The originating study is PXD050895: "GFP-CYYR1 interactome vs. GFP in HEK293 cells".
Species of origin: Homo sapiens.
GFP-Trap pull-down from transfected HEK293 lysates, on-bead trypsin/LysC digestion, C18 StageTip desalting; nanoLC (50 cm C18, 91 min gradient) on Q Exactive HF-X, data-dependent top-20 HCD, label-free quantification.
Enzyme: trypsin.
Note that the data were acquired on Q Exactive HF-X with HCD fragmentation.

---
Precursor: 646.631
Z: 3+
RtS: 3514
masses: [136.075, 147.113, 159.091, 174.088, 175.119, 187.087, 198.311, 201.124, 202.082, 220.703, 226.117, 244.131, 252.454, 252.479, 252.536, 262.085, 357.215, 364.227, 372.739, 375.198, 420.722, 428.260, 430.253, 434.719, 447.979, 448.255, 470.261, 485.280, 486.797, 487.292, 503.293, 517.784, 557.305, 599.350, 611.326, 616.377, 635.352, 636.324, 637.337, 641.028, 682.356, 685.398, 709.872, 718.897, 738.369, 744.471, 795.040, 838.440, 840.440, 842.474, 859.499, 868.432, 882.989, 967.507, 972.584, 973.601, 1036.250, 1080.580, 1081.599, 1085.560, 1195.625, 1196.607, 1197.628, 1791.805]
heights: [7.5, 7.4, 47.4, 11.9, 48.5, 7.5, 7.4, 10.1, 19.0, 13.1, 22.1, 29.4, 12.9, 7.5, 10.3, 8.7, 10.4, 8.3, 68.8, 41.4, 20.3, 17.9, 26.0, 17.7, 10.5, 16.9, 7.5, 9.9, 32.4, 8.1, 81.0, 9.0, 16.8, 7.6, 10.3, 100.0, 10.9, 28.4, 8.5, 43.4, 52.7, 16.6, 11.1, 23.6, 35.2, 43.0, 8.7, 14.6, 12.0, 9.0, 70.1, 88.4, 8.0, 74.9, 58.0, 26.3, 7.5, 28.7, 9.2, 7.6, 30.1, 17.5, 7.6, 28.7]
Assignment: NSNM[Oxidation]GFWDDAVKEVGPR [almost certain, 99%]
Molecular formula: C83H124N24O28S; Monoisotopic mass: 1936.8738 Da; Backbone bonds with an ion: 8 of 16; Protein: GRB10-interacting GYF protein 2 (GIGYF2, Q6Y7W6); Protein's organism: Homo sapiens; Measured neutral mass: 1936.871 Da; Residues the ladder does not order: N1-S2, N3-M4, G5-F6, D8-V11, V14-P16
What each peak is:
159.09: immonium W
174.09: a2
175.12: y1
202.08: b2
428.26: y4
557.31: y5
636.32: y11++
685.40: y6
738.37: y13++
1085.56: y10